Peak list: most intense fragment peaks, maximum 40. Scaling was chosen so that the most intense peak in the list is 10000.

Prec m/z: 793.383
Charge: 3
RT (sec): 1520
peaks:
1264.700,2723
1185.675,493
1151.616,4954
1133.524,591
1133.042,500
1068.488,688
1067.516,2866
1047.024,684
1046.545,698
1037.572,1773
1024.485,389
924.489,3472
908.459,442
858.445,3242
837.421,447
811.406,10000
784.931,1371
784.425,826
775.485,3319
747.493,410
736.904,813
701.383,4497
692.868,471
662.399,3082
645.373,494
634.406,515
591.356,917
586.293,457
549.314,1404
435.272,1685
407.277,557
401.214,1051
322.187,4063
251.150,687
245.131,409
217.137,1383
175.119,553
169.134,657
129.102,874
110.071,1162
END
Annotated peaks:
y1: 175.119
y7: 837.421
y8: 908.459
y16++: 858.445
y20++: 1067.516
y21++: 1133.042
b2: 245.131
a2: 217.137
Leading candidate: IMSSEDPGRPASEIAAQVNYSR, fairly confident
Elemental formula: C99H160N30O36S
Calculated mass: 2377.1332 Da
Intensity explained: 15%
Bond coverage: 6 of 21
From protein: Fibronectin type-III domain-containing protein (Amuc_1593, B2ULM6)
Taxon: Akkermansia muciniphila
Neutral mass: 2377.127 Da
Order taken from the database: S3-D6, P7-I14, A16-S21
Probable second peptide in the scan: IAHLNLLPQGQPER (2+, m/z 793.45): b3 322.187, y3 401.214, b4 435.272, b5 549.314, y5 586.293, b6 662.399, b7 775.485, y7 811.406, y8 924.489, y9 1037.572, y10 1151.616, b11 1185.675, y11 1264.700

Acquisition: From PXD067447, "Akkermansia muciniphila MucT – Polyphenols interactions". Species of origin: Akkermansia muciniphila ATCC BAA-835. The sample: strain: MucT (ATCC BAA-835); material: cells; medium: basal medium; treatment: vehicle control; time: 12 h. Enzyme used for proteolysis: trypsin. Run on Orbitrap Exploris 480, fragmented with HCD.